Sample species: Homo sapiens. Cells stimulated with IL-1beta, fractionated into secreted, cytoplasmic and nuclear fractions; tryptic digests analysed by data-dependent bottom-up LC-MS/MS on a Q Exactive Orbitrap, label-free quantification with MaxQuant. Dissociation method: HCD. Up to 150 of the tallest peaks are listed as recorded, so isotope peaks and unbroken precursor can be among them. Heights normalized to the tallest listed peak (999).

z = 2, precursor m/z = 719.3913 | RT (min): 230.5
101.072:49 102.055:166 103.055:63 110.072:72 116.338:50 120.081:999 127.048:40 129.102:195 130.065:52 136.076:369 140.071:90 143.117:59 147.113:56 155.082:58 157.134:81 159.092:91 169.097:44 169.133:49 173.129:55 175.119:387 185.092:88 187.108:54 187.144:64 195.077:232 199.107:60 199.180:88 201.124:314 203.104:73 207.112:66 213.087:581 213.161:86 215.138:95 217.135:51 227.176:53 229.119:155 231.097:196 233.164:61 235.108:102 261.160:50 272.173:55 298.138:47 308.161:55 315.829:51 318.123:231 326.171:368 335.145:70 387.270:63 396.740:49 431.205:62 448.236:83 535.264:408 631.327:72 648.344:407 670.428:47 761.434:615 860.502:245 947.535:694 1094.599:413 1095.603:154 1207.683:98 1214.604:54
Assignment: ETLFSVLLSLC(cam)R, probability 99%
Mods: carbamidomethylation on C11 | Chemical formula: C64H108N16O19S | Calculated monoisotopic mass: 1436.7697 Da | Taxon: Homo sapiens | Neutral mass: 1436.768 Da | Residues the ladder does not order: E1-T2
Peaks accounted for: 102.055 -> a1; 120.081 -> imm. F; 169.097 -> int. SV-H2O; 173.129 -> int. LS-CO; 175.119 -> y1; 187.108 -> int. SV; 187.144 -> int. TL-CO; 199.180 -> int. LL-CO; 201.124 -> int. LS; 203.104 -> a2; 207.112 -> int. FS-CO; 213.087 -> b2-H2O; 213.161 -> int. VL; 215.138 -> int. TL; 227.176 -> int. LL; 231.097 -> b2; 233.164 -> int. LF-CO; 235.108 -> int. FS; 261.160 -> int. LF; 318.123 -> y2-NH3; 326.171 -> b3-H2O; 335.145 -> y2; 431.205 -> y3-NH3; 448.236 -> y3; 535.264 -> y4; 631.327 -> y5-NH3; 648.344 -> y5; 761.434 -> y6; 860.502 -> y7; 947.535 -> y8; 1094.599 -> y9; 1095.603 -> y9 13C; 1207.683 -> y10